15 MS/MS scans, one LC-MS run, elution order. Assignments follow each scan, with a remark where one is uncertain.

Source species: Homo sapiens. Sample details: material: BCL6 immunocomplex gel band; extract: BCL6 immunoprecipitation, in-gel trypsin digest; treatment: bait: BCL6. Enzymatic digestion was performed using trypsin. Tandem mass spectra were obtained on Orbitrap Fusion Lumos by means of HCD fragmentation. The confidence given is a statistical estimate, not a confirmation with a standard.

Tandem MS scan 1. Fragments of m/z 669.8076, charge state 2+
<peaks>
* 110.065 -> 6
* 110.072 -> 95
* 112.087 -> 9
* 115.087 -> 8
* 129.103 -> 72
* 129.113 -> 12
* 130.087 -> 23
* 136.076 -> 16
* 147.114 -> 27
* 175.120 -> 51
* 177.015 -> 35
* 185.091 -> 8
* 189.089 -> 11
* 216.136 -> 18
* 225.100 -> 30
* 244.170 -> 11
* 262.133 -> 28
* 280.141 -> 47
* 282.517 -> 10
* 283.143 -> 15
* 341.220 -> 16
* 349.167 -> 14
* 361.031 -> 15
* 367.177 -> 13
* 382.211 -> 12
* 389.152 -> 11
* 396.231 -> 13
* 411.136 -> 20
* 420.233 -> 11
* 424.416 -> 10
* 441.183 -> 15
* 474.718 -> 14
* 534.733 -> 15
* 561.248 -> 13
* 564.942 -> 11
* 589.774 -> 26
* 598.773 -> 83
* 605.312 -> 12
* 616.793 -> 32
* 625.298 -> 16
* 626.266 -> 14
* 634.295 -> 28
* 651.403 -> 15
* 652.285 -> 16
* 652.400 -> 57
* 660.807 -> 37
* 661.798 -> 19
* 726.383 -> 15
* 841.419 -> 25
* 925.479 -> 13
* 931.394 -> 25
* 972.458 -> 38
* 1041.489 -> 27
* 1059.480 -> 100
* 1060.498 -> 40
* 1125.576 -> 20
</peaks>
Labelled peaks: 147.114 -> y1 +K, 841.419 -> y9, 972.458 -> y10 +M, 1059.480 -> y11 +S, 598.773 -> y12^2 +H, 634.295 -> y13^2 +A, 280.141 -> b3 +AAH, 367.177 -> b4 +S, 561.248 -> b12^2, 129.103 -> y1-18, 130.087 -> y1-17, 1041.489 -> y11-18, 589.774 -> y12-18^2, 625.298 -> y13-18^2, 262.133 -> b3-18, 349.167 -> b4-18, 115.087 -> a2, 660.807 -> p-18^2, 225.100 -> HS internal, 110.072 -> immonium H
Proposed peptides:
1. AAHSMDTLGSAGAK, carrying a sodium ion in place of a proton (+21.982 Da) at an undetermined site | 90%

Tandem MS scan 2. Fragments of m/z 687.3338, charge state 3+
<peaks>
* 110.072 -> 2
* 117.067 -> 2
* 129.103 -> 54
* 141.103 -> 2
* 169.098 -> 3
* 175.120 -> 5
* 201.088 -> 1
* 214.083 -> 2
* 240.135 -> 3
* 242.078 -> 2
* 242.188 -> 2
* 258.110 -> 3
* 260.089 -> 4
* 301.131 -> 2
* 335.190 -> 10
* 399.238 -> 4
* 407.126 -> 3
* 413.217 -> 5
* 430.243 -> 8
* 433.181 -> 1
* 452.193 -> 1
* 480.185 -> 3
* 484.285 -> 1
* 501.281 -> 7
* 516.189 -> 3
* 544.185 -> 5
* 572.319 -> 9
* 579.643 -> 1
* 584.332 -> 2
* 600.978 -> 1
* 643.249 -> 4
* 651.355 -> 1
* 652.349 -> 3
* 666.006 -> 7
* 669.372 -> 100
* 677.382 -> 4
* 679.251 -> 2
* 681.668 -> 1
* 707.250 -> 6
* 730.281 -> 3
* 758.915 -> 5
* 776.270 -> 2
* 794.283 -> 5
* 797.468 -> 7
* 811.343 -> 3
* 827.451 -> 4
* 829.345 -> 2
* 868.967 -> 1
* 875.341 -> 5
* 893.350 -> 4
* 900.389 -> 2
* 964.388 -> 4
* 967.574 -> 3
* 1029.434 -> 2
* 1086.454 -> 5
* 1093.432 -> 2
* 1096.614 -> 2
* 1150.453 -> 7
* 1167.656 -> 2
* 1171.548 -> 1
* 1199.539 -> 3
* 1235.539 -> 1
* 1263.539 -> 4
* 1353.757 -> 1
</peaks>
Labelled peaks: 175.120 -> y1 +R, 430.243 -> y4 +PSA, 501.281 -> y5 +A, 572.319 -> y6 +A, 669.372 -> y7 +P, 335.190 -> y7^2, 797.468 -> y8 +K, 399.238 -> y8^2, 967.574 -> y10 +GL, 1096.614 -> y11 +E, 1167.656 -> y12 +A, 584.332 -> y12^2, 1353.757 -> y14 +SV, 677.382 -> y14^2, 758.915 -> y15^2 +Y, 827.451 -> y16^2 +H, 600.978 -> y17^3 +M[Oxidation], 260.089 -> b2 +[Carbamidomethyl]-SD, 407.126 -> b3 +M[Oxidation], 544.185 -> b4 +H, 707.250 -> b5 +Y, 794.283 -> b6 +S, 893.350 -> b7 +V, 964.388 -> b8 +A, 1093.432 -> b9 +E, 1150.453 -> b10 +G, 1263.539 -> b11 +L, 413.217 -> y4-17, 651.355 -> y7-18, 652.349 -> y7-17, 242.078 -> b2-18, 480.185 -> b4-64, 643.249 -> b5-64, 730.281 -> b6-64, 776.270 -> b6-18, 875.341 -> b7-18, 900.389 -> b8-64, 1029.434 -> b9-64, 1086.454 -> b10-64, 1199.539 -> b11-64, 117.067 -> a1, 516.189 -> a4, 679.251 -> a5, 1235.539 -> a11, 666.006 -> p-64^3, 681.668 -> p-17^3, 141.103 -> PA-28 internal, 169.098 -> PA internal, 201.088 -> AE internal, 240.135 -> PAA internal, 242.188 -> LK internal, 258.110 -> AEG internal, 301.131 -> HY internal, 110.072 -> immonium H
Proposed peptides:
1. [Carbamidomethyl]-SDM[Oxidation]HYSVAEGLKPAAPSAR | 60%
2. SD[Carbamidomethyl]M[Oxidation]HYSVAEGLKPAAPSAR | 10%

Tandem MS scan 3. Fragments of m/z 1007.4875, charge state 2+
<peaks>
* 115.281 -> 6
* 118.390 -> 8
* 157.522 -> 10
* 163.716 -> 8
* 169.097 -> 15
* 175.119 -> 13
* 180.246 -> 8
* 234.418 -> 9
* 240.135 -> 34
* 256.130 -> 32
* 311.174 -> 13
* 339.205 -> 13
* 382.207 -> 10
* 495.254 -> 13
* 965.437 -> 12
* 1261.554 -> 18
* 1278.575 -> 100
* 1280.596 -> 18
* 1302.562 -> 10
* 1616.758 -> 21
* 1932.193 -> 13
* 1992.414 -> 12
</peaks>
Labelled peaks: 175.119 -> y1 +R, 965.437 -> y10, 1278.575 -> y13 +PSE, 1616.758 -> y17, 240.135 -> b3 +AAP, 311.174 -> b4 +A, 495.254 -> b6 +SP, 1261.554 -> y13-17, 169.097 -> AP internal, 256.130 -> PAS internal, 339.205 -> PAAV internal
Proposed peptides:
1. AAPASPAAVPSEGSGGSTTGWR | 90%
Elemental formula: C85H132N26O31 | Calculated monoisotopic mass: 2012.9552 Da | Mass error: +2.6 ppm | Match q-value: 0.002

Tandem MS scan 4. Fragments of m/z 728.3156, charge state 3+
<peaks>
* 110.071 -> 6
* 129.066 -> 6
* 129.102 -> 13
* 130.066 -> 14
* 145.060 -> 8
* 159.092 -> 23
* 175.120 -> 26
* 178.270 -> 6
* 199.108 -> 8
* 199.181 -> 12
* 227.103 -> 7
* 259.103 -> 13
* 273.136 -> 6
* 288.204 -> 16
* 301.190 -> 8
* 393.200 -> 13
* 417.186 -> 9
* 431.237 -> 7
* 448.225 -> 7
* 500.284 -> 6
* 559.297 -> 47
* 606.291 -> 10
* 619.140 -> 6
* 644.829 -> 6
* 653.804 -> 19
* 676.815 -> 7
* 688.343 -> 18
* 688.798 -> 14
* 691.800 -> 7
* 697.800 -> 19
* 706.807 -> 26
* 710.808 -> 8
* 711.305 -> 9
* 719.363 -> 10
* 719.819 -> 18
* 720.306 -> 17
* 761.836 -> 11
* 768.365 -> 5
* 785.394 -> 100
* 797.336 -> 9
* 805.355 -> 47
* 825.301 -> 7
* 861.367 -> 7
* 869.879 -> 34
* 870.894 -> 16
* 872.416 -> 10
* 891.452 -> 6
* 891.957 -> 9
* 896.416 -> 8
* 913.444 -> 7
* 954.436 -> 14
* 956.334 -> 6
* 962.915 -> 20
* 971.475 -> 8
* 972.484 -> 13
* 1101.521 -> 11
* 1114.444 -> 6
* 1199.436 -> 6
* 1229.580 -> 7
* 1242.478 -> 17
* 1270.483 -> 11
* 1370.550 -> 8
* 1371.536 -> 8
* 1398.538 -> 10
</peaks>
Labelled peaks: 175.120 -> y1 +R, 431.237 -> y4 +GAQ, 559.297 -> y6 +GA, 688.343 -> y7 +E, 785.394 -> y8 +P, 393.200 -> y8^2, 913.444 -> y9 +Q, 761.836 -> y15^2, 805.355 -> y16^2 +S, 869.879 -> y17^2 +E, 962.915 -> y18^2 +W, 145.060 -> b2 +SG, 259.103 -> b3 +N, 956.334 -> b9, 1199.436 -> b11 +WG, 1270.483 -> b12 +A, 1398.538 -> b13 +Q, 768.365 -> y8-17, 896.416 -> y9-17, 448.225 -> y9-18^2, 861.367 -> y17-17^2, 1242.478 -> a12, 1370.550 -> a13, 129.066 -> GA internal, 199.108 -> PE-28 internal, 227.103 -> PE internal, 159.092 -> immonium W
Proposed peptides:
1. SGNWESSEGWGAQPEGAGAQR plus a sodium ion in place of a proton (+21.982 Da), site not determined | 90%

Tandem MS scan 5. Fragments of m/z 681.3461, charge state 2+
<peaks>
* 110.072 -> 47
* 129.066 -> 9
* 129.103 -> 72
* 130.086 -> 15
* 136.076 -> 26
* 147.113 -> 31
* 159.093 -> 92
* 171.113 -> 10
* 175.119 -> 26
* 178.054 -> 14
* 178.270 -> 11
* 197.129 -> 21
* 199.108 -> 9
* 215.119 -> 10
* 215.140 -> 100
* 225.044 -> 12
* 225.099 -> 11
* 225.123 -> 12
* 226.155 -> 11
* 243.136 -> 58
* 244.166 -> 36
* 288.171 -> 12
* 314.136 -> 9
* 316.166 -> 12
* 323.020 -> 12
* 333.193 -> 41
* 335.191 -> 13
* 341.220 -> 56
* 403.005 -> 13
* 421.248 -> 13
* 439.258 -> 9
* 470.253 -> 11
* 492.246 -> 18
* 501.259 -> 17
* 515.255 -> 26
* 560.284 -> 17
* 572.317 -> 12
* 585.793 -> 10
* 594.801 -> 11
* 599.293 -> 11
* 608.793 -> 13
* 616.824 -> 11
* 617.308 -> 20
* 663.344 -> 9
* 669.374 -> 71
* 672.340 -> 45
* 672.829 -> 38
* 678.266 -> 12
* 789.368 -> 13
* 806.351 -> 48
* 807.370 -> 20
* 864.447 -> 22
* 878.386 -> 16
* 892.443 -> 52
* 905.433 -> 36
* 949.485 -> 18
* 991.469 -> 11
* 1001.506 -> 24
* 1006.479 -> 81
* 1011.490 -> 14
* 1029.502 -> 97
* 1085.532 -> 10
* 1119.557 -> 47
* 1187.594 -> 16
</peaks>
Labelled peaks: 147.113 -> y1 +K, 333.193 -> y2 +W, 470.253 -> y3 +H, 806.351 -> y6 +GQE[Cation:Na], 905.433 -> y7 +V, 1006.479 -> y8 +T, 1119.557 -> y9 +L, 560.284 -> y9^2, 616.824 -> y10^2 +L, 243.136 -> b2 +EL, 892.443 -> b8, 1029.502 -> b9 +H, 515.255 -> b9^2, 129.103 -> y1-18, 130.086 -> y1-17, 316.166 -> y2-17, 225.123 -> b2-18, 439.258 -> b4-18, 1011.490 -> b9-18, 599.293 -> b10-18^2, 215.140 -> a2, 864.447 -> a8, 1001.506 -> a9, 672.340 -> p-18^2, 672.829 -> p-17^2, 110.072 -> immonium H, 159.093 -> immonium W
Proposed peptides:
1. ELLTVGQEHWK, carrying a sodium ion in place of a proton (+21.982 Da) at an undetermined site | 90%

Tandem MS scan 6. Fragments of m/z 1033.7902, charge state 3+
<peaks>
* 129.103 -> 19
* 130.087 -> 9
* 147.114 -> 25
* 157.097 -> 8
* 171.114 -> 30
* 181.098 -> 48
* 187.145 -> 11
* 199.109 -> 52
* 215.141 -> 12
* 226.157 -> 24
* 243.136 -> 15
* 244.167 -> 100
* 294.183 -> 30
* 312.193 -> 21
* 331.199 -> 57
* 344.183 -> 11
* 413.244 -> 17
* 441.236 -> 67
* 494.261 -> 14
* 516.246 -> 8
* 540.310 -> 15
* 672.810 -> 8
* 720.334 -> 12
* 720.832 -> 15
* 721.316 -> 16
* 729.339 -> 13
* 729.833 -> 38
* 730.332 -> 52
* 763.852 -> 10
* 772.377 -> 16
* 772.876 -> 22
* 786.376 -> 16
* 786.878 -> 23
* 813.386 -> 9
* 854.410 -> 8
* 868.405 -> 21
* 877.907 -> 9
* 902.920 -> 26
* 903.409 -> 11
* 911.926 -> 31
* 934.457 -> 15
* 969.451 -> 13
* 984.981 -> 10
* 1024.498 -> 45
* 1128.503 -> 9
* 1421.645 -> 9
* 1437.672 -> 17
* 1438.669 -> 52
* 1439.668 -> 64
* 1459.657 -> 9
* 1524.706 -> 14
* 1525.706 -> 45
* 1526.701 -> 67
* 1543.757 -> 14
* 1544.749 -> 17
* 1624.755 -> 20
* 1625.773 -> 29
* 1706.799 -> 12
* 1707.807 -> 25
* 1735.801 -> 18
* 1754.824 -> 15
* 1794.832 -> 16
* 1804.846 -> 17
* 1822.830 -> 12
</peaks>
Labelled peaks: no assignments
Proposed peptides: unassigned

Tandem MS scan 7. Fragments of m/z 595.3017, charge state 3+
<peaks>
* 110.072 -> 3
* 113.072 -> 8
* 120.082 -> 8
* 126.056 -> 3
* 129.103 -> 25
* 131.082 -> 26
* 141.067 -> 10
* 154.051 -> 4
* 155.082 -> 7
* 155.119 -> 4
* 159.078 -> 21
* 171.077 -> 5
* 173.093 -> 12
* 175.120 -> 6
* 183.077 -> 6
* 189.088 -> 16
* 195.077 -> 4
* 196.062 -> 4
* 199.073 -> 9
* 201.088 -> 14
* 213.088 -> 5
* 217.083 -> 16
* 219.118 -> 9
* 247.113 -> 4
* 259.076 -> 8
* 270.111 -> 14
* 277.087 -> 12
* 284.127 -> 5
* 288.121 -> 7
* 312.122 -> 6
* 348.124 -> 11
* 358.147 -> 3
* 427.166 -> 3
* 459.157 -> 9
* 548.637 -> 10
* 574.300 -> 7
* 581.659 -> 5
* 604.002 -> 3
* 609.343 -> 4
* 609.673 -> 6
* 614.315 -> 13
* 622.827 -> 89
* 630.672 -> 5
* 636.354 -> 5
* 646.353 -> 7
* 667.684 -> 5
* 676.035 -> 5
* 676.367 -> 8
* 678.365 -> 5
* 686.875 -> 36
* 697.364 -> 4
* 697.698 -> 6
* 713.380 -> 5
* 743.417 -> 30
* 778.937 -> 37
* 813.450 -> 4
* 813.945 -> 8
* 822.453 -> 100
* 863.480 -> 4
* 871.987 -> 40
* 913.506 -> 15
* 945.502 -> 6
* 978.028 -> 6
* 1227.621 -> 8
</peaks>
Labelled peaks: no assignments
Proposed peptides: no peptide assigned

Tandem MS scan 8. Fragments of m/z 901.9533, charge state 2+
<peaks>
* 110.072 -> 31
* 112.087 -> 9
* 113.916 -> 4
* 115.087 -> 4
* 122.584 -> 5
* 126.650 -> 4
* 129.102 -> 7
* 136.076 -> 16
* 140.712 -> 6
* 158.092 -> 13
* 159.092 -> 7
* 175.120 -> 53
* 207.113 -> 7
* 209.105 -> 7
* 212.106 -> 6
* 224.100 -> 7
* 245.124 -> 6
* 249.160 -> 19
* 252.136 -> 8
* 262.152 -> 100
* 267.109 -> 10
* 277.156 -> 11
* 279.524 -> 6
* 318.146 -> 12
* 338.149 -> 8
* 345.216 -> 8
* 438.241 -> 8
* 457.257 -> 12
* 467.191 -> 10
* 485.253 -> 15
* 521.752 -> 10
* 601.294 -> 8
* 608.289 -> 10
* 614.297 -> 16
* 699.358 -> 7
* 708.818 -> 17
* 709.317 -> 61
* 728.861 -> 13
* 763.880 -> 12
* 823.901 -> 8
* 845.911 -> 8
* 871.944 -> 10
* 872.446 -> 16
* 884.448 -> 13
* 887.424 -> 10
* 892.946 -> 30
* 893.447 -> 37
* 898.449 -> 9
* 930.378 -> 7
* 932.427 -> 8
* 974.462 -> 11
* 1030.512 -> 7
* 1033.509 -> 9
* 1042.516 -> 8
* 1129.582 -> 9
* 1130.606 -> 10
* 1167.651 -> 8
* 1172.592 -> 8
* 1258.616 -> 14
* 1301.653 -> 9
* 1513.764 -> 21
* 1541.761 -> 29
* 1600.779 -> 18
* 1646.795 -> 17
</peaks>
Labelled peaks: 175.120 -> y1 +R, 262.152 -> y2 +S, 898.449 -> y7, 763.880 -> y13^2, 277.156 -> b2 +LY, 485.253 -> b4 +AH, 1042.516 -> b9, 1541.761 -> b13, 158.092 -> y1-17, 245.124 -> y2-17, 249.160 -> a2, 457.257 -> a4, 1513.764 -> a13, 892.946 -> p-18^2, 893.447 -> p-17^2, 209.105 -> AH internal, 110.072 -> immonium H, 112.087 -> immonium R-17, 136.076 -> immonium Y, 159.092 -> immonium W
Proposed peptides:
1. LYAHEVVAHWIAESR with a sodium ion in place of a proton (+21.982 Da); the site is not settled | 40%

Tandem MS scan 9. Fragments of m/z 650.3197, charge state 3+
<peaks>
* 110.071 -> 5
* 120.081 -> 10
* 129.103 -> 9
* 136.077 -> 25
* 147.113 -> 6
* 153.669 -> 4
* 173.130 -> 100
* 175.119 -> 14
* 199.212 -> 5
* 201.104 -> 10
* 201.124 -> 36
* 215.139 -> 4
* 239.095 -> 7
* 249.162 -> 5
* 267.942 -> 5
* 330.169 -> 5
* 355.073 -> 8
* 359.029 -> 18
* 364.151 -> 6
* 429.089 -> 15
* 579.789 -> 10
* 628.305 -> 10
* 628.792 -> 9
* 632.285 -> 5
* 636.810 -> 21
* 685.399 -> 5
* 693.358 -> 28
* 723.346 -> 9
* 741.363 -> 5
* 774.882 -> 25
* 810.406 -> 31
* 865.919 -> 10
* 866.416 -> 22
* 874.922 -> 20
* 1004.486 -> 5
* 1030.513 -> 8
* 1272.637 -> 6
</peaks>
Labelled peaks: 175.119 -> y1 +R, 723.346 -> y7, 1030.513 -> y9 +H[Carbamidomethyl]L, 579.789 -> y10^2 +Q, 636.810 -> y11^2 +N, 693.358 -> y12^2 +L, 774.882 -> y13^2 +Y, 810.406 -> y14^2 +A, 874.922 -> y15^2 +E, 201.124 -> b2 +SL, 330.169 -> b3 +E, 628.305 -> y11-17^2, 865.919 -> y15-18^2, 866.416 -> y15-17^2, 173.130 -> a2, 364.151 -> EAY internal, 110.071 -> immonium H, 120.081 -> immonium F, 136.077 -> immonium Y
Proposed peptides:
1. SLEAYLNQH[Carbamidomethyl]LSGFGAER | 70%

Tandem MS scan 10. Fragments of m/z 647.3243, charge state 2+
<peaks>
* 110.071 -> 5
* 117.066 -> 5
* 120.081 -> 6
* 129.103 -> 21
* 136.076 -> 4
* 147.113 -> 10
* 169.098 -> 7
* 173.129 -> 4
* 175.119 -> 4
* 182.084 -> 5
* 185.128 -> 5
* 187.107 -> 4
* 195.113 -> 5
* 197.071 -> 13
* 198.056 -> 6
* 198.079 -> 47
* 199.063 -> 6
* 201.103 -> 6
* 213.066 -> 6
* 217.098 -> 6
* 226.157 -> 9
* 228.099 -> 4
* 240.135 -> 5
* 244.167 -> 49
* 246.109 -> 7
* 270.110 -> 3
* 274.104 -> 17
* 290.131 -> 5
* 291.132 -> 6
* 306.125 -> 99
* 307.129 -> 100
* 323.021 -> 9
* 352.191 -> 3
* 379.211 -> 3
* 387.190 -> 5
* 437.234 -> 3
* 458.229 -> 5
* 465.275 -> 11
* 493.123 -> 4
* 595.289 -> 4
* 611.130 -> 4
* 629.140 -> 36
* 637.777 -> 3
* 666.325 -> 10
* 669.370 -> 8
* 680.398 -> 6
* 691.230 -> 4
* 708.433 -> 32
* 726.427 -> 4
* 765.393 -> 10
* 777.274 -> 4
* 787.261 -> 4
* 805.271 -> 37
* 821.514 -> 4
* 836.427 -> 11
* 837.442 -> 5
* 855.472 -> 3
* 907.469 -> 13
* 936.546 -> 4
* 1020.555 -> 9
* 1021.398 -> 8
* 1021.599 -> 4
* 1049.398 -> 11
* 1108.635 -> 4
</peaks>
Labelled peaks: 175.119 -> y1 +R, 379.211 -> y3 +FG, 595.289 -> y5 +SE, 666.325 -> y6 +A, 765.393 -> y7 +V, 836.427 -> y8 +A, 907.469 -> y9 +A, 1020.555 -> y10 +L, 274.104 -> b2 +[Carbamidomethyl]-SE, 387.190 -> b3 +L, 458.229 -> b4 +A, 117.066 -> a1, 246.109 -> a2, 120.081 -> immonium F
Proposed peptides:
1. [Carbamidomethyl]-SELAAVASEFGR | 20%
2. SE[Carbamidomethyl]LAAVASEFGR | 15%

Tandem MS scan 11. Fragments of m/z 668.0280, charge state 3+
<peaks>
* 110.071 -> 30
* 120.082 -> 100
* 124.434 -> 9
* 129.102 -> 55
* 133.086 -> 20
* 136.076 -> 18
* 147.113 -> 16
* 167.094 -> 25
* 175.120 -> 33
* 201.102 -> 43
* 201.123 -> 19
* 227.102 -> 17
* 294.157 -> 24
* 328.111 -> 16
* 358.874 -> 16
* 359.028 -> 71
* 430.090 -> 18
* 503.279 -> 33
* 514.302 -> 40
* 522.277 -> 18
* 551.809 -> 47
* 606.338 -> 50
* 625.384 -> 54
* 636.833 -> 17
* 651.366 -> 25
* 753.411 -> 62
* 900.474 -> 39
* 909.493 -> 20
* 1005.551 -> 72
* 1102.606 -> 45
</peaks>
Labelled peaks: 175.120 -> y1 +R, 514.302 -> y4 +PLE, 651.366 -> y5 +H, 1005.551 -> y9, 503.279 -> y9^2, 1102.606 -> y10 +P, 551.809 -> y10^2, 294.157 -> b2 +H[Carbamidomethyl]V, 606.338 -> b5 +QLA, 753.411 -> b6 +F, 900.474 -> b7 +F, 167.094 -> a1, 201.123 -> TV internal, 110.071 -> immonium H, 120.082 -> immonium F
Proposed peptides:
1. H[Carbamidomethyl]VQLAFFPPGTVHPLER | 55%
2. [Carbamidomethyl]-HVQLAFFPPGTVHPLER | 15%

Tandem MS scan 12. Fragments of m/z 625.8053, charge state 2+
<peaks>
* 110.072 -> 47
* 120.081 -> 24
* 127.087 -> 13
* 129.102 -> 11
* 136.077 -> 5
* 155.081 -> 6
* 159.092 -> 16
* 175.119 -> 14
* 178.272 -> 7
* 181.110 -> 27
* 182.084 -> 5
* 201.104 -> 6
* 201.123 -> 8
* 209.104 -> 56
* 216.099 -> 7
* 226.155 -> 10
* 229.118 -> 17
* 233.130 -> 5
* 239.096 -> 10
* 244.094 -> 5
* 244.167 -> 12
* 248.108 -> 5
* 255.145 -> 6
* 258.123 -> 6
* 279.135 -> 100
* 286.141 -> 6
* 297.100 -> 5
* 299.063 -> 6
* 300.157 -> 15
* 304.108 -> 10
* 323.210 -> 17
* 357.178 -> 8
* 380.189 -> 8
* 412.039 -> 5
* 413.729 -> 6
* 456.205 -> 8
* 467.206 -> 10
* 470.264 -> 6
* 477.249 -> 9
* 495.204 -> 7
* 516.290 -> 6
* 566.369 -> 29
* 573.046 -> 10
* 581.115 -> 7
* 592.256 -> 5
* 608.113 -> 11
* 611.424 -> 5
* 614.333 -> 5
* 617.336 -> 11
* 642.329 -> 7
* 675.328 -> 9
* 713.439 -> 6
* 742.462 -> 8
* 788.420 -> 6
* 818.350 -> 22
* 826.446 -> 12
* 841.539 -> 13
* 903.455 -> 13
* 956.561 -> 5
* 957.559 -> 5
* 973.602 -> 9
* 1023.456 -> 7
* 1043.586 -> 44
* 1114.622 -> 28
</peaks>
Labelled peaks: 182.084 -> y1 +Y, 279.135 -> y2 +P, 380.189 -> y3 +T, 229.118 -> b2 +ID, 300.157 -> b3 +A, 470.264 -> b5 +VA, 201.123 -> a2, 286.141 -> DAV internal, 357.178 -> DAVA internal, 136.077 -> immonium Y, 159.092 -> immonium W
Proposed peptides:
1. IDAVAWNTTPY | 99%
Elemental formula: C58H83N13O18 | Calculated monoisotopic mass: 1249.5979 Da | Mass error: -1.5 ppm | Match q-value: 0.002

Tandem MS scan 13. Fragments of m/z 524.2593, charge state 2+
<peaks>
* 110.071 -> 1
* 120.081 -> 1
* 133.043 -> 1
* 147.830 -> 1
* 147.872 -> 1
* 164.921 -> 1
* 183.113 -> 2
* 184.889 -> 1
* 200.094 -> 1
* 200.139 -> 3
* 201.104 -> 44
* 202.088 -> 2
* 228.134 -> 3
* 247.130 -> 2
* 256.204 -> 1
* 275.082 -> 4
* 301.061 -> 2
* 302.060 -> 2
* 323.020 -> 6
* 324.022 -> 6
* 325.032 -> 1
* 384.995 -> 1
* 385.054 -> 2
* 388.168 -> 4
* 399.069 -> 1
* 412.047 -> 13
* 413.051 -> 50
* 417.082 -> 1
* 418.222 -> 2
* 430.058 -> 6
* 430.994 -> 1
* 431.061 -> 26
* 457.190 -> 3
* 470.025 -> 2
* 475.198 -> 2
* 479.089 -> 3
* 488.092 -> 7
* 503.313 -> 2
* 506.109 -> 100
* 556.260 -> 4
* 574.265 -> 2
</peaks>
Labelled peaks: 247.130 -> y2 +LD, 275.082 -> b2 +C[Carbamidomethyl]N, 388.168 -> b3 +L, 475.198 -> b4 +S, 574.265 -> b5 +V, 457.190 -> b4-18, 556.260 -> b5-18, 133.043 -> a1
Proposed peptides:
1. C[Carbamidomethyl]NLSVINLD | 75%

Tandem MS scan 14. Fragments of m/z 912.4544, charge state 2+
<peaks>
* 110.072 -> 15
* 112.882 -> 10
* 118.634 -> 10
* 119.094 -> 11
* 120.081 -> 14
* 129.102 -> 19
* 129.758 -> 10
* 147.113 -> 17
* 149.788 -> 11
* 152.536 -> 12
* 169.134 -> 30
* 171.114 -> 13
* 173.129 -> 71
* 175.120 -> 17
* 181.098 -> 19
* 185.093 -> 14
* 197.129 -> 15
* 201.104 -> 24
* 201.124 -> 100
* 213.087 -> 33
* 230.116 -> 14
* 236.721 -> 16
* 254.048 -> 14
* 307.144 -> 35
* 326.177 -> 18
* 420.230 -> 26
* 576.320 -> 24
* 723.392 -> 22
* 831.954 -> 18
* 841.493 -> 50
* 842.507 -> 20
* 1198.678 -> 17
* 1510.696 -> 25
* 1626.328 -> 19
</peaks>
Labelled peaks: 147.113 -> y1 +K, 307.144 -> y2 +C[Carbamidomethyl], 420.230 -> y3 +I, 576.320 -> y5 +GV, 723.392 -> y6 +F, 1510.696 -> y14, 201.124 -> b2 +TV, 129.102 -> y1-18, 173.129 -> a2, 185.093 -> PD-28 internal, 213.087 -> PD internal, 230.116 -> TAG internal, 120.081 -> immonium F
Proposed peptides:
1. TVIPDSTAGC[Carbamidomethyl]VFGVIC[Carbamidomethyl]K | 90%
Elemental formula: C79H130N20O25S2 | Calculated monoisotopic mass: 1822.8957 Da | Mass error: -0.8 ppm | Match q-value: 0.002

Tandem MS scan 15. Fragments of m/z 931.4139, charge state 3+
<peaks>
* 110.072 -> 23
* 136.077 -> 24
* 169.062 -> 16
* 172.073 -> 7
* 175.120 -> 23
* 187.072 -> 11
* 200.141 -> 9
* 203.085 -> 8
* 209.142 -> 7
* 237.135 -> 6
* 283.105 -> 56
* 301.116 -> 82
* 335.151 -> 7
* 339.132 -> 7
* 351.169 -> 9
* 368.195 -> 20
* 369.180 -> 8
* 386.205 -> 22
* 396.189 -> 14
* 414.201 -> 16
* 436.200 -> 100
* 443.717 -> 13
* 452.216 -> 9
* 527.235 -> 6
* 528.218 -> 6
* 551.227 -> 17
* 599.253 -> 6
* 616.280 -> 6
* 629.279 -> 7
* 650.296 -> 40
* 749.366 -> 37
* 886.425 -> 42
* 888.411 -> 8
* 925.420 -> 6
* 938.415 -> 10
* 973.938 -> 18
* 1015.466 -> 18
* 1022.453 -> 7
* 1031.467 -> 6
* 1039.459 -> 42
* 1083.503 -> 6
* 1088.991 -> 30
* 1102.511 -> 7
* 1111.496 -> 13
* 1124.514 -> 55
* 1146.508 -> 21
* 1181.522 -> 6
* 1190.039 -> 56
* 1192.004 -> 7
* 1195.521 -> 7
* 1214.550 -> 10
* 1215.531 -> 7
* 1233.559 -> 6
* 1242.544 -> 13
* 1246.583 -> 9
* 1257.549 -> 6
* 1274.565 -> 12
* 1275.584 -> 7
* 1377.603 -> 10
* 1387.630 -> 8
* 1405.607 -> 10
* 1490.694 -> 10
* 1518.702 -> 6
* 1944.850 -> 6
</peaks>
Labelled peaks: no assignments
Proposed peptides: none found